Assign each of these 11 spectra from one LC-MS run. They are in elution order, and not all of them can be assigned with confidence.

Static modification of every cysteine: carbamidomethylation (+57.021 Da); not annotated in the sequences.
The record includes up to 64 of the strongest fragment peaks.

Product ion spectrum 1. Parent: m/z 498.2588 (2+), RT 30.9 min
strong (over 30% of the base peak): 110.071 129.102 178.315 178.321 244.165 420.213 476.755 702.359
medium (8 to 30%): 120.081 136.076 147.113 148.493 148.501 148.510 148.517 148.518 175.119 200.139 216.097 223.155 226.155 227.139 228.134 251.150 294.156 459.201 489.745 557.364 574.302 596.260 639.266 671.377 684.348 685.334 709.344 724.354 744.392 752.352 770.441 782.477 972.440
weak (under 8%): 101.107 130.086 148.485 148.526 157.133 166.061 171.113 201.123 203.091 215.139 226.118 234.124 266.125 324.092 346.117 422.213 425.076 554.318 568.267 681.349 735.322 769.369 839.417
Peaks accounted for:
m/z 101.11: imm. K
m/z 110.07: imm. H
m/z 129.10: a1
m/z 130.09: y1-NH3
m/z 147.11: y1
m/z 171.11: int(GL)
m/z 226.16: y2-H2O
m/z 227.14: y2-NH3
m/z 244.17: y2
m/z 266.13: int(HQ)
m/z 294.16: b2
m/z 346.12: int(QCG)
m/z 420.21: y7(2+)
m/z 422.21: b3
m/z 459.20: int(QCGL)
m/z 489.75: parent-NH3(2+)
m/z 574.30: y5
m/z 639.27: b5
m/z 685.33: y6-NH3
m/z 702.36: y6
m/z 724.35: a6
m/z 735.32: b6-NH3
m/z 752.35: b6
m/z 839.42: y7
Rank 1: (carb)-LHQCGLPK 85%; else something unlisted 15%
Modifications: carbamylation on the N-terminus; Elemental formula: C42H70N14O12S; Matched intensity: 50%; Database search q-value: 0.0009; Measured neutral mass: 994.503 Da

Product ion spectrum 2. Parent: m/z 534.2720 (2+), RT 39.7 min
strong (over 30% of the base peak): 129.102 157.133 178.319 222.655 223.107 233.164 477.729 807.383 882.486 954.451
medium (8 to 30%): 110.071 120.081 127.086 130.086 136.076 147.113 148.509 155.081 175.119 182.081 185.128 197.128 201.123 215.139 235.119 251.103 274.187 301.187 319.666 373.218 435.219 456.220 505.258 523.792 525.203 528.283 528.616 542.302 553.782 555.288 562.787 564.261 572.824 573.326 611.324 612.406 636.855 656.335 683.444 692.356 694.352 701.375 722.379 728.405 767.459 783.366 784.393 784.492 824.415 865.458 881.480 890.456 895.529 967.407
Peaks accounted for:
m/z 120.08: imm. F
m/z 129.10: y1-H2O
m/z 130.09: y1-NH3
m/z 147.11: y1
m/z 233.16: a2
m/z 435.22: y4
m/z 477.73: y8(2+)
m/z 564.26: y5
m/z 692.36: y6
m/z 807.38: b7
m/z 954.45: y8
Rank 1: IFDKESSNK 99%
Modifications: none; Elemental formula: C46H74N12O17; Matched intensity: 25%; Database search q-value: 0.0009; Measured neutral mass: 1066.529 Da; Peptide ends: one end was not made by the enzyme

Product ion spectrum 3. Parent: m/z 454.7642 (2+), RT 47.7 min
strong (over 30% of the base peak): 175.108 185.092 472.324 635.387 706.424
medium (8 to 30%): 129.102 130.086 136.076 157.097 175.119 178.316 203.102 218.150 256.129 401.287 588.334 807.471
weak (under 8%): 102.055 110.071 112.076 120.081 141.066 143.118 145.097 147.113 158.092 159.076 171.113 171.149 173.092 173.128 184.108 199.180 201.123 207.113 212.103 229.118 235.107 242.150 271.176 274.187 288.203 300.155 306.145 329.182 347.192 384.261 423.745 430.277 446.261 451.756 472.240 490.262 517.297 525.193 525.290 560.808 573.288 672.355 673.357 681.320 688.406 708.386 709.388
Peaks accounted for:
m/z 136.08: imm. Y
m/z 145.10: int(TA-CO)
m/z 158.09: y1-NH3
m/z 173.09: int(TA)
m/z 175.11: a2
m/z 175.12: y1
m/z 185.09: b2-H2O
m/z 203.10: b2
m/z 207.11: int(AY-CO)
m/z 235.11: int(AY)
m/z 256.13: b3-H2O
m/z 271.18: y2-NH3
m/z 288.20: y2
m/z 306.15: int(AYA)
m/z 384.26: y3-NH3
m/z 401.29: y3
m/z 472.32: y4
m/z 635.39: y5
m/z 706.42: y6
m/z 807.47: y7
Rank 1: TTAYALLR 90%; else TTAYAILR 10%
Leucine and isoleucine cannot be told apart here.
Modifications: none; Elemental formula: C41H69N11O12; Matched intensity: 60%; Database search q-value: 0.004; Measured neutral mass: 907.514 Da; Peptide ends: one end was not made by the enzyme

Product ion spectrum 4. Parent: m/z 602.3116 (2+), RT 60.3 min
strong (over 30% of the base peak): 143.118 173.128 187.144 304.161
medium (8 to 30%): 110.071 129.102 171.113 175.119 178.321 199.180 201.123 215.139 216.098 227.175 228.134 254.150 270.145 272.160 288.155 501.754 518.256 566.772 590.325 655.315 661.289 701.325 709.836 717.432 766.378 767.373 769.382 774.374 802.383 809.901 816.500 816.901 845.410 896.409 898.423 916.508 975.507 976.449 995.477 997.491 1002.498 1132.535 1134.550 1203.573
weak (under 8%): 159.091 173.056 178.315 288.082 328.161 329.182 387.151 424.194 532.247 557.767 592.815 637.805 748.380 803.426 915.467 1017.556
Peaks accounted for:
m/z 110.07: imm. H
m/z 173.13: a2
m/z 175.12: y1
m/z 201.12: b2
m/z 270.15: b3-H2O
m/z 288.16: b3
m/z 304.16: y2
m/z 328.16: y5(2+)
m/z 501.75: y8(2+)
m/z 518.26: y4
m/z 655.32: y5
m/z 802.38: y6
m/z 915.47: y7
m/z 1002.50: y8
Rank 1: SLSLFHVDER picked at isotope +1 99%
Modifications: none; Elemental formula: C53H83N15O17; Matched intensity: 25%; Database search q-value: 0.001; Measured neutral mass: 1202.609 Da (M+1 peak)

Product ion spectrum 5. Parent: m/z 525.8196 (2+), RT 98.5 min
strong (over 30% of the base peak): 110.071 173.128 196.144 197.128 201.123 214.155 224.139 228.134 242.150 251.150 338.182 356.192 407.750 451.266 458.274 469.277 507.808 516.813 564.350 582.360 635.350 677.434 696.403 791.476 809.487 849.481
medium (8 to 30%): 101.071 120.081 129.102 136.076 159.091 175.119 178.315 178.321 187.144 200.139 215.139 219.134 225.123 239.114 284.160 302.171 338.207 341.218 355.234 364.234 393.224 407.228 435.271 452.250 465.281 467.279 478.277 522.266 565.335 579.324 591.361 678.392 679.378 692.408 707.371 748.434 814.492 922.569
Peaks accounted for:
m/z 101.07: a1
m/z 110.07: imm. H
m/z 200.14: int(LN-CO)
m/z 201.12: y2-H2O
m/z 214.16: a2
m/z 219.13: y2
m/z 224.14: b2-H2O
m/z 225.12: b2-NH3
m/z 228.13: int(LN)
m/z 239.11: int(HT)
m/z 242.15: b2
m/z 251.15: int(LH)
m/z 338.18: y3-H2O
m/z 338.21: b3-NH3
m/z 341.22: int(LLN)
m/z 355.23: b3
m/z 356.19: y3
m/z 364.23: int(LLH)
m/z 407.75: b7-H2O(2+)
m/z 451.27: b4-H2O
m/z 452.25: b4-NH3
m/z 458.27: b8-H2O(2+)
m/z 465.28: int(LLHT)
m/z 467.28: b8(2+)
m/z 469.28: b4
m/z 478.28: int(NLLH)
m/z 516.81: parent-H2O(2+)
m/z 564.35: b5-H2O
m/z 565.34: b5-NH3
m/z 582.36: b5
m/z 677.43: b6-H2O
m/z 678.39: y6-H2O
m/z 679.38: y6-NH3
m/z 696.40: y6
m/z 791.48: y7-H2O
m/z 809.49: y7
m/z 814.49: b7-H2O
m/z 922.57: y8
Rank 1: QLLNLLHTV 99%
Modifications: none; Elemental formula: C48H83N13O13; Matched intensity: 66%; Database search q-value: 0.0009; Measured neutral mass: 1049.625 Da; Peptide ends: one end was not made by the enzyme

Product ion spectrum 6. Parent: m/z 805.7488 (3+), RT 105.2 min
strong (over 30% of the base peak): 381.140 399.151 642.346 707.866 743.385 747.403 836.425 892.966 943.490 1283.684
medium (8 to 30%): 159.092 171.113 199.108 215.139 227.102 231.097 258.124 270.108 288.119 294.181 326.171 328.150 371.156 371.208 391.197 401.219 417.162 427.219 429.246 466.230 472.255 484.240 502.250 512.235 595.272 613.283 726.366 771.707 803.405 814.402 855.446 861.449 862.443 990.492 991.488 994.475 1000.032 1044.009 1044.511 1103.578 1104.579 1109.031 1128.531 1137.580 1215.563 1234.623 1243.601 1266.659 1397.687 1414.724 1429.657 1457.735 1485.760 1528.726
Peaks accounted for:
m/z 159.09: imm. W
m/z 215.14: int(IT)
m/z 231.10: int(TE)
m/z 258.12: int(WA)
m/z 270.11: b3-H2O
m/z 288.12: b3
m/z 371.21: int(LWA)
m/z 399.15: b4-H2O
m/z 401.22: int(TLW)
m/z 417.16: b4
m/z 429.25: y4
m/z 472.26: int(TLWA)
m/z 502.25: int(LWAM)
m/z 512.24: b5-H2O
m/z 613.28: b6-H2O
m/z 642.35: y11(2+)
m/z 707.87: y12(2+)
m/z 726.37: b7-H2O
m/z 743.39: y13(2+)
m/z 803.41: y7
m/z 836.43: y14(2+)
m/z 892.97: y15(2+)
m/z 943.49: y16(2+)
m/z 1000.03: y17(2+)
m/z 1266.66: y11-NH3
m/z 1283.68: y11
m/z 1397.69: y12-NH3
m/z 1414.72: y12
m/z 1485.76: y13
Rank 1: EGTEITLWAMPVQRPYNPNAK 90%
Modifications: none; Elemental formula: C108H167N29O32S; Matched intensity: 62%; Measured neutral mass: 2414.225 Da

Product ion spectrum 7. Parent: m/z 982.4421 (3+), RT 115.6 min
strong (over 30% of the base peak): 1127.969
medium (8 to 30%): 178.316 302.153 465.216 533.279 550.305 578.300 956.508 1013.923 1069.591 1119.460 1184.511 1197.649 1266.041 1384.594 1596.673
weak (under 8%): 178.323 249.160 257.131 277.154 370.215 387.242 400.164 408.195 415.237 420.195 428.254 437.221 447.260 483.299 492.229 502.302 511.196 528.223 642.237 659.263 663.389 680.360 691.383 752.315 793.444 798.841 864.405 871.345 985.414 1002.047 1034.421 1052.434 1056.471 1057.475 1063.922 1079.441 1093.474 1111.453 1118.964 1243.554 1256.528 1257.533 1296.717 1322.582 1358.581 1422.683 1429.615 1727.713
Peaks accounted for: nothing assigned
Rank 1: unassigned
Measured neutral mass: 2944.304 Da

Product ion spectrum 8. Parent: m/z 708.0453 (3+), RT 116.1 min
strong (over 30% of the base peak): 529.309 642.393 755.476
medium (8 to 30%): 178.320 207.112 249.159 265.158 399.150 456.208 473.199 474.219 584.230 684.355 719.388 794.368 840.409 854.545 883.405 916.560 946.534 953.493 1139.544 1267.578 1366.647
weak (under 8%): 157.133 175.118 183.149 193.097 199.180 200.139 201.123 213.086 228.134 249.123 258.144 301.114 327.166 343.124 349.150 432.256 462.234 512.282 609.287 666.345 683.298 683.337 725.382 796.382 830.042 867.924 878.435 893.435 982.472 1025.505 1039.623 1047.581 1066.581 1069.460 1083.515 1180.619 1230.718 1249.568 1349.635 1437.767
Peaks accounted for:
m/z 175.12: y1
m/z 200.14: int(QV-CO)
m/z 201.12: int(LS)
m/z 213.09: int(PD)
m/z 228.13: int(QV)
m/z 258.14: b3
m/z 265.16: y5(2+)
m/z 301.11: int(DGQ)
m/z 327.17: b4-H2O
m/z 399.15: int(PDAD)
m/z 432.26: y4
m/z 456.21: b5-H2O
m/z 474.22: b5
m/z 512.28: y5-NH3
m/z 529.31: y5
m/z 584.23: int(PDADGQ)
m/z 609.29: int(PLPDAD)
m/z 642.39: y6
m/z 666.35: b7-H2O
m/z 684.36: b7
m/z 719.39: y14(2+)
m/z 755.48: y7
m/z 854.55: y8
m/z 1039.62: y10
m/z 1249.57: b13-H2O
m/z 1267.58: b13
m/z 1366.65: b14
m/z 1437.77: y14
Rank 1: SGLSEPLPDADGQVILPSAVR picked at isotope +1 99%
Modifications: none; Elemental formula: C92H153N25O32; Matched intensity: 61%; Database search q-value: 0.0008; Measured neutral mass: 2121.114 Da (M+1 peak)

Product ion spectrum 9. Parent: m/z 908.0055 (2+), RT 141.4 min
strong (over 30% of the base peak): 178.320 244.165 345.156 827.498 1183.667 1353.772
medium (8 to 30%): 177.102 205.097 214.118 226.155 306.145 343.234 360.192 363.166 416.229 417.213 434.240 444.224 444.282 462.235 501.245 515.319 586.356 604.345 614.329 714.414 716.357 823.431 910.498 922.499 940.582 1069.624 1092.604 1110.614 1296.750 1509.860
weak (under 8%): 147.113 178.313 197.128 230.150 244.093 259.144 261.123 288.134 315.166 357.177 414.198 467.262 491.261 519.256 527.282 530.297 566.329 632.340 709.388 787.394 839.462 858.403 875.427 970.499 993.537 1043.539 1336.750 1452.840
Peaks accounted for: nothing assigned
Rank 1: none found
Measured neutral mass: 1813.996 Da

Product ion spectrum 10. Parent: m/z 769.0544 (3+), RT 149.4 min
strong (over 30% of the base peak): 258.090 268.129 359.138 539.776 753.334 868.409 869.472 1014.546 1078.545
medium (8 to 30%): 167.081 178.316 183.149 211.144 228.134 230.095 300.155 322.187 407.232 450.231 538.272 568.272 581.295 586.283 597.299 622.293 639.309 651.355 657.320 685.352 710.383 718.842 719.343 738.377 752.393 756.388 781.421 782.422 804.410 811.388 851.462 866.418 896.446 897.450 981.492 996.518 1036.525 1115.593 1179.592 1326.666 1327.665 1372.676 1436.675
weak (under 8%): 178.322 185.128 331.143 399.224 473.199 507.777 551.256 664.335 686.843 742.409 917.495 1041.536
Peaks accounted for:
m/z 228.13: b2
m/z 322.19: y2
m/z 551.26: y4
m/z 622.29: y5
m/z 753.33: y6
m/z 866.42: y7
m/z 1036.53: y9
m/z 1041.54: b9
m/z 1326.67: b12
m/z 1327.67: b12 13C
Rank 1: LNVYTIHAEVEGILMANDFR 90%
Modifications: none; Elemental formula: C103H161N27O31S; Matched intensity: 15%; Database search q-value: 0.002; Measured neutral mass: 2304.141 Da

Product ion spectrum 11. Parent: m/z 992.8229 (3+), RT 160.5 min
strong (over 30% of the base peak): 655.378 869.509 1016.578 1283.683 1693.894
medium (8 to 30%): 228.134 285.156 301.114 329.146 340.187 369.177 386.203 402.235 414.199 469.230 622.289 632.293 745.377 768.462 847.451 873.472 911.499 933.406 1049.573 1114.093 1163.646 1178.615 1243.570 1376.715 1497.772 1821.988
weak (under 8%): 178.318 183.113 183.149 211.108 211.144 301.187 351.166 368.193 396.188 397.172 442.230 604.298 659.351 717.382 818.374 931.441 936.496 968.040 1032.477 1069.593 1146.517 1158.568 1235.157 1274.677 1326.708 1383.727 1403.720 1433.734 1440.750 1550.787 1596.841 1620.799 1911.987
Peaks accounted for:
m/z 329.15: b3
m/z 442.23: b4
m/z 622.29: y10(2+)
m/z 818.37: y6
m/z 933.41: y7
m/z 1032.48: y8
m/z 1146.52: y9
m/z 1243.57: y10
m/z 1620.80: b14
Rank 1: (carb)-GLDIDQLPHVVNFELPNVDEDYVHR 35%; else something unlisted 65%
Measured neutral mass: 2975.447 Da

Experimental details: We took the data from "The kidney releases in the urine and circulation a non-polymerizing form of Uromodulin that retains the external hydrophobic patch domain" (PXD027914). The sample: organism: Homo sapiens; method: Orbitrap Fusion Lumos, trypsin digest, EThcD. Proteolysis: trypsin. Fragmentation by HCD.